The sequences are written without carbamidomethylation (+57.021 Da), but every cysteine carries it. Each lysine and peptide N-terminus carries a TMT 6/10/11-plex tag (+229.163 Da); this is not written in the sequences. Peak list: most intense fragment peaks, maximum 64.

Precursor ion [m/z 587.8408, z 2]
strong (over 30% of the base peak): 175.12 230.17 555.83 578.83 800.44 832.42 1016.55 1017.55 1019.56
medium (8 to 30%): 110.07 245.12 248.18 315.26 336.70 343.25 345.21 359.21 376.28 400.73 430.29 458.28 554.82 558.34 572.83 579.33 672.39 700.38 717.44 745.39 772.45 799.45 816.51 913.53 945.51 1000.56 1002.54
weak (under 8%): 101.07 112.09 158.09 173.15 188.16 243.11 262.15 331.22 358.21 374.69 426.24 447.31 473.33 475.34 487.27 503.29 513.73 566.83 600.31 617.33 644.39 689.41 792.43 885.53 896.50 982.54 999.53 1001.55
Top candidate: LSQNQISR
How sure: 70%
Competing matches: LSQNQLSR, probability 30%
Neutral mass: 1173.667 Da
Identified fragments (first sequence): {"imm Q": 101.07, "imm R-NH3": 112.09, "y1-NH3": 158.09, "y1": 175.12, "intact tag": 230.17, "y2-NH3": 245.12, "y2": 262.15, "a1": 315.26, "b1": 343.25, "y3-NH3": 358.21, "b2": 430.29, "y4": 503.29, "b3": 558.34, "precursor-H2O++": 578.83, "precursor-NH3++": 579.33, "y5-NH3": 600.31, "y5": 617.33, "a4": 644.39, "b4": 672.39, "y6": 745.39, "a5": 772.45, "b5": 800.44, "y7": 832.42, "a6": 885.53, "b6-NH3": 896.50, "b6": 913.53, "b7-H2O": 982.54, "b7": 1000.56}

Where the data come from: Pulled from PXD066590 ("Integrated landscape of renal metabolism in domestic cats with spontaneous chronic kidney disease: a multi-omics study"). The analysed material came from Felis catus. Sample details: material: kidney cortex. The sample was digested using trypsin. Measurements were performed with Orbitrap Fusion Lumos as the instrument.